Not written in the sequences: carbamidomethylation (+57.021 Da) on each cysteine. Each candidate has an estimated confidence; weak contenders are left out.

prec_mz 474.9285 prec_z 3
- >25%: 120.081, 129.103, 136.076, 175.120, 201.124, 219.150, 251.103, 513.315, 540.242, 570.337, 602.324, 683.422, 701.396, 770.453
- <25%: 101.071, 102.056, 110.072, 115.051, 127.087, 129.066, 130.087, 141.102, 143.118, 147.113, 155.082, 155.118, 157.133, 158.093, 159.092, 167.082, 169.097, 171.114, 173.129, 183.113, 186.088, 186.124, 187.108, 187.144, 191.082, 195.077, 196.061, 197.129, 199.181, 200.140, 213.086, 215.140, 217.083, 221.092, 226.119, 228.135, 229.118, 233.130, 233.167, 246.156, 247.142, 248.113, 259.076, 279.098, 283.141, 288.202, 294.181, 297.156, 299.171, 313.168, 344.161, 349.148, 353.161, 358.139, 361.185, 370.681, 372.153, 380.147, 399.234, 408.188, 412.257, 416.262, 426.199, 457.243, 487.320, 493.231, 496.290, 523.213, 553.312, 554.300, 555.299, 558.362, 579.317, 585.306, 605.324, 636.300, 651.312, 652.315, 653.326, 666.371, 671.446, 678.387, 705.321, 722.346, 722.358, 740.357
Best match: PAQENISLGPQIR [99%]
Intensity explained: 40% | Source protein: 40S ribosomal protein S14 (SMACR_02109, A0A8S8ZK84) | Protein positions: 9-21 | Taxon: Sordaria macrospora | Residues whose order the peaks leave open: P1-A2
Explained peaks:
- imm. Q, 101.071
- imm. E, 102.056
- a2, 141.102
- y1-NH3, 158.093
- b2, 169.097
- y1, 175.120
- int GPQ, 283.141
- y2, 288.202
- b3, 297.156
- int QEN, 372.153
- y3-NH3, 399.234
- b4-H2O, 408.188
- y3, 416.262
- b4, 426.199
- y4-NH3, 496.290
- y4, 513.315
- b5-NH3, 523.213
- b5, 540.242
- y5-NH3, 553.312
- y10-NH3++, 555.299
- y5, 570.337
- b6-NH3, 636.300
- b6, 653.326
- y6, 683.422
- b7-H2O, 722.346
- b7, 740.357
- y7, 770.453

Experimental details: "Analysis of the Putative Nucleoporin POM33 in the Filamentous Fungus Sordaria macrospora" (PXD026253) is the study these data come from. Origin (species): Sordaria macrospora. Mycelium grown 3 d in liquid BMM; anti-TagRFP-T immunoprecipitation on Protein G Dynabeads; SDS-PAGE, lanes cut into 4 pieces, tryptic in-gel digestion, C18 StageTips; nanoLC C18 94 min gradient, Q Exactive HF, top10 HCD DDA; MaxQuant LFQ. Sample details: material: mycelium; medium: biomalt maize medium (BMM), liquid; time: 3 days growth; extract: anti-TagRFP-T pulldown, in-gel tryptic digest. Protease used: trypsin. Note that the instrument was Q Exactive HF. Processing: isotope clusters collapsed and converted to charge 1; other peaks left as measured.